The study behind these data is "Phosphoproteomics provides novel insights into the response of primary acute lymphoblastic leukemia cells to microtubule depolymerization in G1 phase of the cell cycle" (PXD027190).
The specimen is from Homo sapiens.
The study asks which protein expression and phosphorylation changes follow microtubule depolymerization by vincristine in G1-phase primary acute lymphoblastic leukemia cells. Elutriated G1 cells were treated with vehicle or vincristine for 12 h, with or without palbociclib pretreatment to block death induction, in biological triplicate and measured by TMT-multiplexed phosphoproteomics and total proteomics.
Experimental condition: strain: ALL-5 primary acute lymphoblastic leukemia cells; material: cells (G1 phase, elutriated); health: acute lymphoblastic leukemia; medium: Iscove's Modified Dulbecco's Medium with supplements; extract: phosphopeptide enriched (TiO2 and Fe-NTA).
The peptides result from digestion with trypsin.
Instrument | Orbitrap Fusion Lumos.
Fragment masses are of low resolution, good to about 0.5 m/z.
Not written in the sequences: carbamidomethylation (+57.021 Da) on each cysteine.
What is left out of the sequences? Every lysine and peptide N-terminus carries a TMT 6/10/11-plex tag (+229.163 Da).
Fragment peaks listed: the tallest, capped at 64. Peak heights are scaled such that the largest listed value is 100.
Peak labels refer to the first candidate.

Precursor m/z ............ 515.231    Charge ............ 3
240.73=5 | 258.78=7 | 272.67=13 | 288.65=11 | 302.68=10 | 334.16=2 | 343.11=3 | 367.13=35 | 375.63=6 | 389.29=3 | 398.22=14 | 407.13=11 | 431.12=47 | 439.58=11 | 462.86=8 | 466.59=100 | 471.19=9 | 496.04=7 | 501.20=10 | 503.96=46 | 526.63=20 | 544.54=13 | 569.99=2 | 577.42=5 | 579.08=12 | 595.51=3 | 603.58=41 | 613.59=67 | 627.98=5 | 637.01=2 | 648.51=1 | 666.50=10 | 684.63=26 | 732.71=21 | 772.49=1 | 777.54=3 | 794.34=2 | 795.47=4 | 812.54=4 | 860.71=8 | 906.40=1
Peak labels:
272.67 y2 +PR
439.58 y3 +S[+79.9663]
526.63 y4 +S
613.59 y5 +S
684.63 y6 +A
343.11 y6^2
812.54 y7 +Q
407.13 y7^2
603.58 b4
732.71 b5 +E
367.13 b5^2
860.71 b6 +Q
431.12 b6^2
466.59 b7^2 +A
595.51 y5-18
666.50 y6-18
544.54 b9-18^2
627.98 b10-18^2
Rank 1: CGGVEQASSS[+79.9663]PR
Confidence: 75%
Runners-up: CGGVEQASS[+79.9663]SPR (prob. 15%); CGGVEQAS[+79.9663]SSPR (prob. 10%)
Localization is not certain.
Precursor neutral mass: 1542.671 Da